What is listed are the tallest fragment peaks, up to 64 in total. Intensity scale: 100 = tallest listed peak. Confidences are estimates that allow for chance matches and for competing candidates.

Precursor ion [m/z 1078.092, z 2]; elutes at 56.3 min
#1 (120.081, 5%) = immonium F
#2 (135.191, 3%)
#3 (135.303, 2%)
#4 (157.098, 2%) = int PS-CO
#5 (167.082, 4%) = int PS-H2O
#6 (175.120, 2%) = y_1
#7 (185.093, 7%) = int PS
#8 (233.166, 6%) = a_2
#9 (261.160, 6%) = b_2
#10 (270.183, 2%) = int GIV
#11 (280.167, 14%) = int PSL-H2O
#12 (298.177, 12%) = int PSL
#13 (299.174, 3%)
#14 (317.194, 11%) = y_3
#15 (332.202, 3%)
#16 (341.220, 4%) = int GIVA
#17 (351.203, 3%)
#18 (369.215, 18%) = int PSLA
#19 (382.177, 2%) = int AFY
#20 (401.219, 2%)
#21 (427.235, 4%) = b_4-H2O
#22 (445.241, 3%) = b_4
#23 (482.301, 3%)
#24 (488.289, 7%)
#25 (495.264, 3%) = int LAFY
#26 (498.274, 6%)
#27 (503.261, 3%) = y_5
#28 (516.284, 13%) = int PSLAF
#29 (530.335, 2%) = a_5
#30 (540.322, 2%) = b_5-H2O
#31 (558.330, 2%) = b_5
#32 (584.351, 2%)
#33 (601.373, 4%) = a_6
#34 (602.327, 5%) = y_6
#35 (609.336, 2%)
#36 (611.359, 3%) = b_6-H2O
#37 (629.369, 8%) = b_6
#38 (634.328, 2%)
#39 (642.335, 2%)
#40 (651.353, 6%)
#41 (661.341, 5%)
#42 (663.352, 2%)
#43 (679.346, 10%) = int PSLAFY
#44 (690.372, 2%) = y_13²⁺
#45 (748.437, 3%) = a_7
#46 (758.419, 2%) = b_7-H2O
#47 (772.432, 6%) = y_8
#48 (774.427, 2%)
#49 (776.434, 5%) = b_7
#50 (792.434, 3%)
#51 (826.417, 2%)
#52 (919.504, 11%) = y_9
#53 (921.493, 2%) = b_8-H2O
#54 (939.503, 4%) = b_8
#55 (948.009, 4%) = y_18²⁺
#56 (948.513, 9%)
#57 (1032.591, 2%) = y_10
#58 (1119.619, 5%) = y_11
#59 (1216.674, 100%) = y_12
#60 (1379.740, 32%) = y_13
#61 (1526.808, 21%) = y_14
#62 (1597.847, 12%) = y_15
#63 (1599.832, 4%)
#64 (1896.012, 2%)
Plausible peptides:
1. LFPSLAFYPSIFGIVADAAR [0.99]
PTMs: none
Formula: C105H155N23O26
Bond coverage: 14 of 19
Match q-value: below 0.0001
Protein match: 1-acyl-sn-glycerol-3-phosphate acyltransferase, putative (DVU_1688, Q72BE8)
Position in protein: 25-44
Organism: Nitratidesulfovibrio vulgaris
Measured neutral mass: 2154.169 Da
Order not fixed by the main ion series: L1-F2, P3-S4, G13-I14, A16-D17

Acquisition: Species listed for the study: Nitratidesulfovibrio vulgaris str. Hildenborough and Methanococcus maripaludis S2. The sample: material: whole cells; medium: CCMA medium, anaerobic, 37 °C; time: stationary phase. The sample was digested using trypsin. The instrument in this experiment was Orbitrap Exploris 480; ions were fragmented by HCD.